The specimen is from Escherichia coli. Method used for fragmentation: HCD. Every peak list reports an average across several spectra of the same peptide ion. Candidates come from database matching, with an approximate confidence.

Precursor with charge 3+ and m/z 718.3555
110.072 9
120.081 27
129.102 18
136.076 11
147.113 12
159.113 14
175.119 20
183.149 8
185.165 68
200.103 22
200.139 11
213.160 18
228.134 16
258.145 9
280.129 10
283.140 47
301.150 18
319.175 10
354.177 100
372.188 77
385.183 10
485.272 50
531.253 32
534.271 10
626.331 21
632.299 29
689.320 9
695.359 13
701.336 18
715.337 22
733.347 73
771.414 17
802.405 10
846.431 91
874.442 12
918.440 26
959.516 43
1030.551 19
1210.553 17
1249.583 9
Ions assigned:
147.113	y1 +K
534.271	y4 +MQQ
1210.553	y11
213.160	b2 +VI
129.102	y1-H2O
258.145	y2-NH3
874.442	y7-H2O
185.165	a2
120.081	immonium F
Proposed sequence: VIPGFM[Carbamidomethyl]IQGGGFTEQMQQK
Estimated confidence: 0.35
Close rivals: VIPGFMIQGGGFTEQM[Carbamidomethyl]QQK [0.15]